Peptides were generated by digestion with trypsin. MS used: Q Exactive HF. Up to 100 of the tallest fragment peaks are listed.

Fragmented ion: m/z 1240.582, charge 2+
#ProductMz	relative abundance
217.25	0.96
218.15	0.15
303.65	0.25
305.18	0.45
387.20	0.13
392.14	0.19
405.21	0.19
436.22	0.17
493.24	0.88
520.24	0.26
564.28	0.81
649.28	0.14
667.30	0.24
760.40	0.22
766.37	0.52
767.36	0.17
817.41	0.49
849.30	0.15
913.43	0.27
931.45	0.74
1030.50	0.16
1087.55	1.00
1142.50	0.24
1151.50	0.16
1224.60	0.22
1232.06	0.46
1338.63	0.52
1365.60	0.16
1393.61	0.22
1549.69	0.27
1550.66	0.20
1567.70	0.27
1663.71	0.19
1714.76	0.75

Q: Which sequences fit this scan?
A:
* KFEDFVFNDNHGVNGPVAGMSAK | 99%

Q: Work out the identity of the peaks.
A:
218.15	y2
305.18	y3
387.20	b3-H2O
392.14	FED internal
405.21	b3
436.22	y4
493.24	y5
520.24	b4
564.28	y6
649.28	b5-H2O
667.30	b5
760.40	y8
766.37	b6
817.41	y9
913.43	b7
931.45	y10
1087.55	y12
1142.50	b9
1224.60	y13
1232.06	parent-NH3 2+
1338.63	y14
1393.61	b11
1549.69	b13
1550.66	y16-NH3
1567.70	y16
1663.71	b14
1714.76	y17

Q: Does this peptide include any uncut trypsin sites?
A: 1 left uncut: after K1.